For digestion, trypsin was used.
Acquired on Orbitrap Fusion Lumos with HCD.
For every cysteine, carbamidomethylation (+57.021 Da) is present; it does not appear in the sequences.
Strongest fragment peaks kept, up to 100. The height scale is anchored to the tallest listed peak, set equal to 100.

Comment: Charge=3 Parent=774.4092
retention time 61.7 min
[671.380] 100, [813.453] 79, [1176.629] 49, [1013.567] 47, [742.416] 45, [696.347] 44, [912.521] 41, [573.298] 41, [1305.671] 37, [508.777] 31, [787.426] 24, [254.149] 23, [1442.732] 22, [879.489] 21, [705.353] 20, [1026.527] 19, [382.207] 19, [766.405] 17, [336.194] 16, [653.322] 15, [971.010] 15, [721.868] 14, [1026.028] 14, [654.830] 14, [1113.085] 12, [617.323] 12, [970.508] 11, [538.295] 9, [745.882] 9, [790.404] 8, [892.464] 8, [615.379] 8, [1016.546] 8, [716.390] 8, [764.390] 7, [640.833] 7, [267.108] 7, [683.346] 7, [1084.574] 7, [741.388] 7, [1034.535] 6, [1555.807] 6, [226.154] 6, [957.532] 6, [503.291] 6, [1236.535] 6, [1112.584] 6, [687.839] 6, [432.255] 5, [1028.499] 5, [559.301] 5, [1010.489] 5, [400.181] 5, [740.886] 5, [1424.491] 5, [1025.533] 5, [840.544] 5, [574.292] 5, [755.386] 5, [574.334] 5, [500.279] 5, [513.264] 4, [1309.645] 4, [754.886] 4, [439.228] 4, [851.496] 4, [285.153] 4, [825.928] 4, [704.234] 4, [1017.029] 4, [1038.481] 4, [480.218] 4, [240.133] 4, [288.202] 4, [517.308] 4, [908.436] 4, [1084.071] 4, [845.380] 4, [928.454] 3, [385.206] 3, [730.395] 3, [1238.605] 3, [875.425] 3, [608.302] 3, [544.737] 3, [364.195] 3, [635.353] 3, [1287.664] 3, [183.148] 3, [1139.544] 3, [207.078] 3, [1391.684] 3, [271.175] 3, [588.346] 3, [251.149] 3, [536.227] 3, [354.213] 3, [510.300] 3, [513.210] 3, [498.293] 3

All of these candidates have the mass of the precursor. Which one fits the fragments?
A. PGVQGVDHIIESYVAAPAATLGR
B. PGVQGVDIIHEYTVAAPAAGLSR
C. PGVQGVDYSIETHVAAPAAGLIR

Answer: B
Matched b and y ions by option: 17 for A, 33 for B and 11 for C.

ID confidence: secure
Peak labels:
y7	671.380
y9	813.453
y12	1176.629
y11	1013.567
y8	742.416
b13-H2O 2+	696.347
y10	912.521
b11 2+	573.298
y13	1305.671
b10 2+	508.777
b3	254.149
y14	1442.732
b9	879.489
b13 2+	705.353
y20-NH3 2+ isotope	1026.527
b4	382.207
b8	766.405
y7 2+	336.194
b7	653.322
y19 2+ isotope	971.010
y14 2+	721.868
y20-NH3 2+	1026.028
b12 2+	654.830
y22 2+ isotope	1113.085
y19 2+	970.508
b6	538.295
b14-H2O 2+	745.882
b15 2+	790.404
y17 2+	892.464
b10	1016.546
int HE	267.108
y21 2+ isotope	1084.574
y20 2+	1034.535
y15	1555.807
a3	226.154
y5	503.291
y22 2+	1112.584
y4	432.255
int QGVD	400.181
y20-H2O 2+	1025.533
b14 2+ isotope	755.386
b14 2+	754.886
b5	439.228
a9	851.496
int GVQ	285.153
b16 2+	825.928
int AAP	240.133
y21 2+	1084.071
int GVDI	385.206
b4-H2O	364.195
y13-H2O	1287.664
b13-H2O	1391.684
int IH	251.149
a4	354.213
a6	510.300